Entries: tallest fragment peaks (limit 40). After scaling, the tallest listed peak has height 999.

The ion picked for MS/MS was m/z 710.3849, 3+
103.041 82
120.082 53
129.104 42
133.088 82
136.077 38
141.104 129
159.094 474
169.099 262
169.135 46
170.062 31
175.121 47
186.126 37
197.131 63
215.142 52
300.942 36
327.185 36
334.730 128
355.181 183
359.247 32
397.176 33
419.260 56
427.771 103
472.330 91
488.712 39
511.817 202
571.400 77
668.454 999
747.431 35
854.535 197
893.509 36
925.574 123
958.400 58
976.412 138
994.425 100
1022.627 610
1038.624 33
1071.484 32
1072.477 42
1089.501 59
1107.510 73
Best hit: ENGKYEDGTIPAWPVIIAR
Conf.: confident
Share of listed intensity explained: 87%
Backbone bonds with an ion: 9 of 18
Precursor neutral mass: 2128.133 Da
Stretches of unproven order: E1-T9, I17-A18
Matched peaks:
ion	m/z
y6	668.45
y9	1022.63
imm(W)	159.09
internal PA	169.10
y9++	511.82
y7	854.54
internal PAW	355.18
b9-H2O	976.41
internal PA-CO	141.10
y6++	334.73
y8	925.57
y7++	427.77
b9	994.43
y4	472.33
y5	571.40
b10	1107.51
internal PV	197.13
b10-H2O	1089.50
y7-NH3++	419.26
internal TI	215.14
y1	175.12
internal PV-CO	169.14
b9-H2O++	488.71
imm(Y)	136.08
internal GK	186.13
y3	359.25

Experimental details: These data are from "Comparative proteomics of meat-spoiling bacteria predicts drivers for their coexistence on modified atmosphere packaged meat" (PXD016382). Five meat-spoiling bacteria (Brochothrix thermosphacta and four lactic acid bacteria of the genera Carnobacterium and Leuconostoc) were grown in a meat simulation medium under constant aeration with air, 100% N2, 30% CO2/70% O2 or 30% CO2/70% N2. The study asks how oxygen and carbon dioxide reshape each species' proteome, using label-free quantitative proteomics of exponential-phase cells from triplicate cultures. Sample details: material: bacterial cells; medium: meat simulation medium; time: exponential growth phase. The proteins had been digested by trypsin. Peptides were fragmented with HCD and the spectra were recorded on Q Exactive HF-X.